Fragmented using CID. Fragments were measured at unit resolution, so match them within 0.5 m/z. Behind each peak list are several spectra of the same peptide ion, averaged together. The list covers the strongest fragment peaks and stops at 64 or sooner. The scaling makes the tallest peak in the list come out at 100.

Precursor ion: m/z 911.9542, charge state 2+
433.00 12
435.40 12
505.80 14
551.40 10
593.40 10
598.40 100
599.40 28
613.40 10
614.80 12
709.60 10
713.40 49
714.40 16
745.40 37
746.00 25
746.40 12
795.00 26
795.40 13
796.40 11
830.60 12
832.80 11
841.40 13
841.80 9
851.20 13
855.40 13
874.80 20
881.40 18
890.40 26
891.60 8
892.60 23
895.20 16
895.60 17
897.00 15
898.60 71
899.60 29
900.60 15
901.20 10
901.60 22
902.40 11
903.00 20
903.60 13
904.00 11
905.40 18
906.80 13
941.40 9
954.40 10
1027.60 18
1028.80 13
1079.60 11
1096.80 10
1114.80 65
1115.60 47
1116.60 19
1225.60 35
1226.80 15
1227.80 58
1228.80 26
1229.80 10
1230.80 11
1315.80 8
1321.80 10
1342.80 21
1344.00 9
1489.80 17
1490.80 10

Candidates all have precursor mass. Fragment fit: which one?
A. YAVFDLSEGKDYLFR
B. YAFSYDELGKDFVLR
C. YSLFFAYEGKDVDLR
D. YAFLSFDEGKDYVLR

A, peptide YAVFDLSEGKDYLFR. Ion matches (b and y): 18 for A, 2 for B, 4 for C and 2 for D.

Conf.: high
Peaks accounted for: y3 at 435.40 | y4 at 598.40 | y5 at 713.40 | y6 at 841.40 | y7 at 898.60 | y8 at 1027.60 | y9 at 1114.80 | y10 at 1227.80 | y11 at 1342.80 | y12 at 1489.80 | y12^2+ at 745.40 | y13^2+ at 795.00 | y14^2+ at 830.60 | b11 at 1225.60 | p-H2O^2+ at 903.00 | y4 13C at 599.40 | y5 13C at 714.40 | y7 13C at 899.60 | y10 13C at 1228.80 | y11 13C at 1344.00 | y12 13C at 1490.80